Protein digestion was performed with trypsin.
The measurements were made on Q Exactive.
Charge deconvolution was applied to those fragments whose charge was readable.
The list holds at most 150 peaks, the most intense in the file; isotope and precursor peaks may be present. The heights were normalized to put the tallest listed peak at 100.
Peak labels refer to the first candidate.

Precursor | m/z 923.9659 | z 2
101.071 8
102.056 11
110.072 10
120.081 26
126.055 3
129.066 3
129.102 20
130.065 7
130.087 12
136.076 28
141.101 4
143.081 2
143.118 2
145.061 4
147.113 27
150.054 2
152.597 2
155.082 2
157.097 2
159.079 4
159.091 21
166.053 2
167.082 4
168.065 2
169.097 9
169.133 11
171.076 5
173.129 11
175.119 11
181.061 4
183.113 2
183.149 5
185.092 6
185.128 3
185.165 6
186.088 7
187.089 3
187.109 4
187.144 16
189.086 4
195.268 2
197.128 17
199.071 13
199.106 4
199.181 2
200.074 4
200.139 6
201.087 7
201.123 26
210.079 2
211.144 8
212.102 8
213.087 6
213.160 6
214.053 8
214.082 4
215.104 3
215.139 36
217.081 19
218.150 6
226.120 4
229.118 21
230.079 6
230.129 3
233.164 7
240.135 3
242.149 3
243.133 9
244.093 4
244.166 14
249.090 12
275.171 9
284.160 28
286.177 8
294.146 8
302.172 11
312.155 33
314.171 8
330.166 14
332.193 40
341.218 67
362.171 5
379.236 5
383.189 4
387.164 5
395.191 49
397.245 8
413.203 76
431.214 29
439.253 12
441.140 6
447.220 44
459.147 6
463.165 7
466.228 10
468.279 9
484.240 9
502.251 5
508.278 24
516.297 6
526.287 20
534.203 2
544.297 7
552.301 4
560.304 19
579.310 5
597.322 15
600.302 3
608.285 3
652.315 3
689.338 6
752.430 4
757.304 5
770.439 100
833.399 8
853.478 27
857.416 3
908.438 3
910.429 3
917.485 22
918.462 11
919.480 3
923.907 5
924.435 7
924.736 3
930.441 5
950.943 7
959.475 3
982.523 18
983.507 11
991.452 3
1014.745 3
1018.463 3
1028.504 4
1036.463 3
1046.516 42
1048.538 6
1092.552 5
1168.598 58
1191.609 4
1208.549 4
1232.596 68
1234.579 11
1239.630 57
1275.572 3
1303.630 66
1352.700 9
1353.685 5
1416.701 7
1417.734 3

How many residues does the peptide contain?
The peptide is 17 residues long.

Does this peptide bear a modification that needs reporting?
Yes, list oxidation on M9.

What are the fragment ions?
147.113 is y1, 218.150 is y2, 275.171 is y3, 332.193 is y4, 447.220 is y5, 560.304 is y6, 770.439 is y8, 917.485 is y9, 1046.516 is y10, 1232.596 is y11, 1303.630 is y12, 652.315 is y12²⁺, 1416.701 is y13, 217.081 is b2, 330.166 is b3, 431.214 is b4, 544.297 is b5, 129.102 is y1-H2O, 130.087 is y1-NH3, 200.139 is y2-H2O, 201.123 is y2-NH3, 752.430 is y8-H2O, 853.478 is y9-CH4SO, 982.523 is y10-CH4SO, 1028.504 is y10-H2O, 1168.598 is y11-CH4SO, 608.285 is y11-NH3²⁺, 1239.630 is y12-CH4SO, 199.071 is b2-H2O, 312.155 is b3-H2O, 413.203 is b4-H2O, 526.287 is b5-H2O, 597.322 is b6-H2O, 102.056 is a1, 189.086 is a2, 302.172 is a3, 101.071 is int GA-CO, 129.066 is int GA, 183.149 is int PL-CO, 185.128 is int LA, 186.088 is int GGA, 187.144 is int IT-CO, 197.128 is int IT-H2O, 211.144 is int PL, 215.139 is int IT, 229.118 is int ID, 230.079 is int DGG, 286.177 is int TLA, 387.164 is int AWE, 439.253 is int PLID, 463.165 is int WEM(ox), 534.203 is int AWEM(ox), 159.091 is W immonium, 200.074 is b2-H2O+i

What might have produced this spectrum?
ESITLAWEM(ox)PLIDGGAK
Confidence: confident

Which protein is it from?
Titin isoform X1 (ttn.1, A0AC58GHJ4), residues 15205 to 15221.

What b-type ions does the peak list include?
b2, b3, b4 and b5.

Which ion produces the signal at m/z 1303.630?
For m/z 1303.630, the assignment is y12: the last 12 residues (AWEMPLIDGGAK), charge 1+.